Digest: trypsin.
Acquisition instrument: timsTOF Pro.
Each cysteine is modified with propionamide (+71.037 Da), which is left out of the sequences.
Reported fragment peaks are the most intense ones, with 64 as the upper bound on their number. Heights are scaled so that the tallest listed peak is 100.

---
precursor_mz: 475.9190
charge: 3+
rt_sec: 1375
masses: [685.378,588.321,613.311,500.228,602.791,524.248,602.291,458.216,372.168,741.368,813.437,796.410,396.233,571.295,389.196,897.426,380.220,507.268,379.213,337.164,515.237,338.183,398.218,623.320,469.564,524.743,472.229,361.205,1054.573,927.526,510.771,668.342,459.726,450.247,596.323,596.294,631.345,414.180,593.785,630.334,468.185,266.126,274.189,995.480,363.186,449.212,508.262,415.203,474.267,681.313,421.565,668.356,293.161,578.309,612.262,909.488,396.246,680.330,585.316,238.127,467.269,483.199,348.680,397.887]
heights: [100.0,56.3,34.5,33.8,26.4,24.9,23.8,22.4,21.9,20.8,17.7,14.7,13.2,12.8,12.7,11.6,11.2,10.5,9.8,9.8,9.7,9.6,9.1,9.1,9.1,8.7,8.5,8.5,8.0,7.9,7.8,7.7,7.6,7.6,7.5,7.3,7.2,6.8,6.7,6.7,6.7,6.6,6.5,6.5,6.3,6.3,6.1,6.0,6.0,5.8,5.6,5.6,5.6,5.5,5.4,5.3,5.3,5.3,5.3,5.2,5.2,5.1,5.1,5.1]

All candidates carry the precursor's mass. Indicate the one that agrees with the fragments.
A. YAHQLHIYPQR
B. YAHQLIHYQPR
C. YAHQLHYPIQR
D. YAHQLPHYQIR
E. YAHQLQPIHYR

E fits best. Matching the b and y ions to the spectrum gives 6 for A, 6 for B, 6 for C, 6 for D and 11 for E.

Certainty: 0.99
Peak annotations: y2 +YR 338.18, y3^2 +H 238.13, y4 +I 588.32, y5 +P 685.38, y6 +Q 813.44, y8 +QL 1054.57, y9^2 +H 596.32, y9^3 397.89, y10^3 +A 421.57, b3 +YAH 372.17, b4 +Q 500.23, b5 +L 613.31, b6 +Q 741.37, y3-17 458.22, y4-17 571.30, y5-17 668.36, y6-17 796.41, y7-17 909.49, b4-17 483.20, a4 472.23, a5 585.32, int(HQ) 266.13, int(AHQ) 337.16, int(AHQL) 450.25, int(HQLQ) 507.27